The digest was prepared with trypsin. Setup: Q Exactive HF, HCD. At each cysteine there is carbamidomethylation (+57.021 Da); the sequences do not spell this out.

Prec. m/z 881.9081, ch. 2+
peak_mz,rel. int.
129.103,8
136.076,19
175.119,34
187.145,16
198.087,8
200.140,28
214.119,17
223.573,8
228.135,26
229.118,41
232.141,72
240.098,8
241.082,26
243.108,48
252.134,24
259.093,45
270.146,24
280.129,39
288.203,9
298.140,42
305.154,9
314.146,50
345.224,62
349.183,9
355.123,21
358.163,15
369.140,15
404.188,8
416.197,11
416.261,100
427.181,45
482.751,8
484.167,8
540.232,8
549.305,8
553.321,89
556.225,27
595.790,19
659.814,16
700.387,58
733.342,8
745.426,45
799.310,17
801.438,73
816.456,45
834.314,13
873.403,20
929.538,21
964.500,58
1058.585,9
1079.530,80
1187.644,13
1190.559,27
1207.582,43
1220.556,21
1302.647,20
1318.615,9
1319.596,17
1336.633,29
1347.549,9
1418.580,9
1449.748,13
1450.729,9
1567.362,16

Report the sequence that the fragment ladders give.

In neutral form, the 2+ precursor at m/z 881.9081 has a mass of 1761.802 Da.

We read the y series from the C-terminus, starting from water plus a proton (19.018):
y1 175.119: +156.101 = R
y2 232.141: +57.022 = G
y3 345.224: +113.083 = L/I
y4 416.261: +71.037 = A
y5 553.321: +137.060 = H
y6 700.387: +147.066 = F
y7 801.438: +101.051 = T
y8 964.500: +163.062 = Y
y9 1079.530: +115.030 = D
y10 1207.582: +128.052 = Q
y11 1336.633: +129.051 = E
From the final y ion to the full peptide (MH+): 426.18 = a gap, not read here

Here is the b series, read from the N-terminus and starting from a proton (1.007):
b? 298.140: +297.133 = a gap, not read here
b? 427.181: +129.041 = E
b? 556.225: +129.044 = E
b? 799.310: +243.085 = a gap that could be D + Q, or E + N, or G + W
b? 1347.549: +548.239 = a gap, not read here
b? 1418.580: +71.031 = A
From the end of the b ladder to the whole peptide (MH+, less water): 326.22 = a gap, not read here

Together the steps give [297.133]EEQDYTFHALGR, with each open stretch written as its mass. Any L could be I.

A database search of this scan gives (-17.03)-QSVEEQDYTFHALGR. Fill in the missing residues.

Gap 297.133 -> (-17.03)-QSV (297.132)
The whole peptide comes to 1761.796 Da, against 1761.802 measured.

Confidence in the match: confident, 99%
What each peak is:
* 136.076 = imm Y
* 175.119 = y1
* 229.118 = internal-VE
* 232.141 = y2
* 241.082 = internal-EE-H2O
* 259.093 = internal-EE
* 270.146 = a3
* 280.129 = b3-H2O
* 298.140 = b3
* 345.224 = y3
* 358.163 = internal-VEE
* 416.261 = y4
* 427.181 = b4
* 482.751 = y8 2+
* 553.321 = y5
* 556.225 = b5
* 595.790 = y10-NH3 2+
* 659.814 = y11-H2O 2+
* 700.387 = y6
* 733.342 = y12 2+
* 799.310 = b7
* 801.438 = y7
* 964.500 = y8
* 1079.530 = y9
* 1190.559 = y10-NH3
* 1207.582 = y10
* 1318.615 = y11-H2O
* 1319.596 = y11-NH3
* 1336.633 = y11
* 1347.549 = b11
* 1418.580 = b12